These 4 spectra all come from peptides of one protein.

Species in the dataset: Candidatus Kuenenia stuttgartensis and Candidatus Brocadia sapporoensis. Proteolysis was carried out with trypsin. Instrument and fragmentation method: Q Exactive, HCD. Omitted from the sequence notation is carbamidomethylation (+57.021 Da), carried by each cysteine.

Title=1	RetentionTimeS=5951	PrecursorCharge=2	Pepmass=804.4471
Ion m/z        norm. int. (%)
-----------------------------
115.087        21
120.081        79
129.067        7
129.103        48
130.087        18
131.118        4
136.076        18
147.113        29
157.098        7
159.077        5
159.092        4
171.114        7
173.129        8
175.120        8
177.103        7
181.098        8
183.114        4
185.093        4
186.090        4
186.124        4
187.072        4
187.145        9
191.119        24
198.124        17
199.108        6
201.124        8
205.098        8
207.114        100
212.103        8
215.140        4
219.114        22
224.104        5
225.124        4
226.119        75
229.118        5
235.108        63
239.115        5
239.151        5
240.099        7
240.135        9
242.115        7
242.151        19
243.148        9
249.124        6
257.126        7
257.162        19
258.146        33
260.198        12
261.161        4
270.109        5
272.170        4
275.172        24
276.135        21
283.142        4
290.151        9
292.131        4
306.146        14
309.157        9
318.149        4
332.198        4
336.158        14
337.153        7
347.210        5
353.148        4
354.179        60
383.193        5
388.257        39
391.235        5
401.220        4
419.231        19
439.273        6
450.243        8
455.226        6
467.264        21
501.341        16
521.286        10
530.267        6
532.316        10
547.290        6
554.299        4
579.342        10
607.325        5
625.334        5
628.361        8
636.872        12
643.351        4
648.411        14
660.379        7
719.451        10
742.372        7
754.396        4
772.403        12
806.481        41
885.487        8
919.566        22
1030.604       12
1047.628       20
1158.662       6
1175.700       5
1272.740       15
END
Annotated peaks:
y1 +K: 147.113
y2 +Q: 275.172
y3 +L: 388.257
y4 +I: 501.341
y5 +F: 648.411
y6 +A: 719.451
y7 +S: 806.481
y8 +I: 919.566
y9 +Q: 1047.628
y11 +PQ: 1272.740
y11++: 636.872
b2 +SF: 235.108
b3 +T: 336.158
y1-H2O: 129.103
y1-NH3: 130.087
y2-H2O: 257.162
y2-NH3: 258.146
y9-NH3: 1030.604
y10-NH3: 1158.662
y10-H2O++: 579.342
y11-NH3++: 628.361
b3-H2O: 318.149
a2: 207.114
int. SA: 159.077
int. TP-CO: 171.114
int. IS-CO: 173.129
int. TP-H2O: 181.098
int. IS-H2O: 183.114
int. AF-CO: 191.119
int. PQ-CO: 198.124
int. TP: 199.108
int. IS: 201.124
int. AF: 219.114
int. PQ: 226.119
int. QI: 242.151
int. FT: 249.124
int. QQ: 257.126
int. FI: 261.161
int. SAF: 306.146
int. AFI: 332.198
int. PQQ: 354.179
int. ISAF: 419.231
int. TPQQ: 455.226
int. PQQI: 467.264
int. PQQIS: 554.299
int. PQQISA: 625.334
imm. F: 120.081
Sequence: SFTPQQISAFILQK, 99%

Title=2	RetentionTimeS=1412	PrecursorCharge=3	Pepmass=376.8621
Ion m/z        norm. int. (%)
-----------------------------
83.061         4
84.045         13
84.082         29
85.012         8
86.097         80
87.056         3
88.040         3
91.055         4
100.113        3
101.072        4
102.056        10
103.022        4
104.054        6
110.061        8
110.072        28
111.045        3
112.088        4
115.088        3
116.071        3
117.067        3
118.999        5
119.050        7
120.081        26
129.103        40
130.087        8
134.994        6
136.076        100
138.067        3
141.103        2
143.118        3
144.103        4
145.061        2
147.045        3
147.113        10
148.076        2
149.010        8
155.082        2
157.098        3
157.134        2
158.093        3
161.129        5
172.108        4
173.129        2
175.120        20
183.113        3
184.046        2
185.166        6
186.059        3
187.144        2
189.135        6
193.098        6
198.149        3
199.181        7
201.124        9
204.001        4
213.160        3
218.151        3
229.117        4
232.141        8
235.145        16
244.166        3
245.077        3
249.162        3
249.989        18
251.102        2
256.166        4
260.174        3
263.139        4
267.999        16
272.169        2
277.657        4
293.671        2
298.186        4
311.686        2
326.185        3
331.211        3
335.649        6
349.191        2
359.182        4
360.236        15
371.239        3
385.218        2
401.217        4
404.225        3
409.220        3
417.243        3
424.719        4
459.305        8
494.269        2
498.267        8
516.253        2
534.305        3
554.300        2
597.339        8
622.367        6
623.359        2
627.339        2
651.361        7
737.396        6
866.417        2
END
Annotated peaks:
y1 +K: 147.113
y3 +GR: 360.236
y4 +V: 459.305
y5 +Y: 622.367
y5++: 311.686
y6 +D: 737.396
b2 +YV: 263.139
y1-H2O: 129.103
y1-NH3: 130.087
y3-NH3++: 172.108
y7-H2O++: 424.719
a2: 235.145
imm. E-H2O: 84.045
imm. K-NH3: 84.082
imm. D: 88.040
imm. E: 102.056
imm. R-NH3: 112.088
imm. Y: 136.076
Sequence: YVEDYVGRK, 99%

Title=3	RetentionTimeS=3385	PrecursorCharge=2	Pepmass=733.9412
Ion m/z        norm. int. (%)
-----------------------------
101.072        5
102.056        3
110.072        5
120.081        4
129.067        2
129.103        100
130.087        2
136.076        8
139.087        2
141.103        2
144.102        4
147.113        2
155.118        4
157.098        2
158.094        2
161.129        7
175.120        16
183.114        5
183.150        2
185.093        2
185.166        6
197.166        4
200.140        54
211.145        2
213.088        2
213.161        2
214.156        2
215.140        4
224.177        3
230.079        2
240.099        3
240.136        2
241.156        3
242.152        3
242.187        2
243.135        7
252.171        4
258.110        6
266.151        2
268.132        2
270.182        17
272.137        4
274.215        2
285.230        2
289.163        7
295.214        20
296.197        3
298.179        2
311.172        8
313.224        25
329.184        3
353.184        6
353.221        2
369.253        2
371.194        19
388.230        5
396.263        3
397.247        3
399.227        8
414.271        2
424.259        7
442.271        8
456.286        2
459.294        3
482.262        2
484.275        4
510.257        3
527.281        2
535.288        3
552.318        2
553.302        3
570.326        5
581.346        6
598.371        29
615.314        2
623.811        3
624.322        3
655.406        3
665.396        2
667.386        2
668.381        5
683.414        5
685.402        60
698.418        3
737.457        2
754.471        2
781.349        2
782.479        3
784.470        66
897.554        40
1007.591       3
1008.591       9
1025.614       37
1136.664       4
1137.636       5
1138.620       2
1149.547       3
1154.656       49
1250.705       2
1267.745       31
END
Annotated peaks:
y1 +R: 175.120
y2 +N: 289.163
y3 +V: 388.230
y5 +PI: 598.371
y6 +S: 685.402
y7 +V: 784.470
y8 +L: 897.554
y9 +Q: 1025.614
y10 +E: 1154.656
y11 +I: 1267.745
y12++ +K: 698.418
b2 +AK: 200.140
b3 +I: 313.224
b4 +E: 442.271
b5 +Q: 570.326
b6 +L: 683.414
b7 +V: 782.479
y1-NH3: 158.094
y2-NH3: 272.137
y5-NH3: 581.346
y6-H2O: 667.386
y6-NH3: 668.381
y9-NH3: 1008.591
y10-NH3: 1137.636
y11-NH3: 1250.705
b2-NH3: 183.114
b3-H2O: 295.214
b3-NH3: 296.197
b4-H2O: 424.259
b5-H2O: 552.318
b5-NH3: 553.302
b6-H2O: 665.396
a3: 285.230
a4: 414.271
int. SP-CO: 157.098
int. PI-CO: 183.150
int. SP: 185.093
int. LV-CO: 185.166
int. PI: 211.145
int. LV: 213.161
int. QL-CO: 214.156
int. IE-CO: 215.140
int. EQ-H2O: 240.099
int. QL: 242.152
int. KI: 242.187
int. IE: 243.135
int. EQ: 258.110
int. SPI: 298.179
int. IEQ-H2O: 353.184
int. IEQ: 371.194
int. LVSP: 397.247
int. IEQL: 484.275
imm. Q: 101.072
imm. E: 102.056
Sequence: AKIEQLVSPIVNR, 99%

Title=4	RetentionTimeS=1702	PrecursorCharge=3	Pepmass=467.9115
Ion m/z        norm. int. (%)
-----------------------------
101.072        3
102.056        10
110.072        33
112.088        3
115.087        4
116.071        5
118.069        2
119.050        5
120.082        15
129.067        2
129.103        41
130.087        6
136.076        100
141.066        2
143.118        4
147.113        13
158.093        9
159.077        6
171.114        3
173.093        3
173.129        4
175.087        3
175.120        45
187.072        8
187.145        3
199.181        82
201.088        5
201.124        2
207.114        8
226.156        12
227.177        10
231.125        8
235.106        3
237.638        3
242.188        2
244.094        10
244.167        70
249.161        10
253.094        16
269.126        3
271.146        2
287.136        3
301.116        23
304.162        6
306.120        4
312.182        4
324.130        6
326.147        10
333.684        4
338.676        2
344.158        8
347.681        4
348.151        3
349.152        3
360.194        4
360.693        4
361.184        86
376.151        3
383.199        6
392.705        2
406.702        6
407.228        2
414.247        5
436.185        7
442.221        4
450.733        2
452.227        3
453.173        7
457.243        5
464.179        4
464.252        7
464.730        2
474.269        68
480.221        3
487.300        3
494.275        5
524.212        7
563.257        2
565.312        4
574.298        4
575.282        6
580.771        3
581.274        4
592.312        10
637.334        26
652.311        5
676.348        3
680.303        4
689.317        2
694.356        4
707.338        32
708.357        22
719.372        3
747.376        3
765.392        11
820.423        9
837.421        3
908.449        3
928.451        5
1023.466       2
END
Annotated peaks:
y1 +R: 175.120
y2 +E: 304.162
y3 +G: 361.184
y4 +L: 474.269
y4++: 237.638
y5 +Y: 637.334
y7 +EA: 837.421
y8 +A: 908.449
y10++ +HD: 580.771
b2 +IK: 242.188
b4 +HD: 494.275
b5 +A: 565.312
b6 +E: 694.356
b6++: 347.681
b7 +A: 765.392
b7++: 383.199
b8 +Y: 928.451
b8++: 464.730
y1-NH3: 158.093
y2-NH3: 287.136
y3-NH3: 344.158
y4-NH3: 457.243
b6-H2O: 676.348
b6-H2O++: 338.676
b7-H2O: 747.376
int. LG-CO: 143.118
int. DA-CO: 159.077
int. LG: 171.114
int. AE-CO: 173.093
int. DA: 187.072
int. AE: 201.088
int. HD: 253.094
int. HDA: 324.130
int. KHDA: 452.227
int. HDAE: 453.173
imm. E: 102.056
imm. H: 110.072
imm. R-NH3: 112.088
imm. Y: 136.076
Sequence: IKHDAEAYLGER, 95%
Another precursor seems to contribute: LIDQGYPK/2 at m/z 467.26, with y1 147.113, b2 227.177, y2 244.167, y3 407.228, y4 464.252, y5 592.312, y6 707.338, y7 820.423

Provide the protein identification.
Chaperone protein DnaK (hsp70, Q1Q6N6, Kuenenia stuttgartiensis).

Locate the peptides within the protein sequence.
SFTPQQISAFILQK (89-102), IKHDAEAYLGER (103-114), AKIEQLVSPIVNR (279-291), YVEDYVGRK (328-336).

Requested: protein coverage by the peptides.
Together they cover 48 out of 622 residues (8%).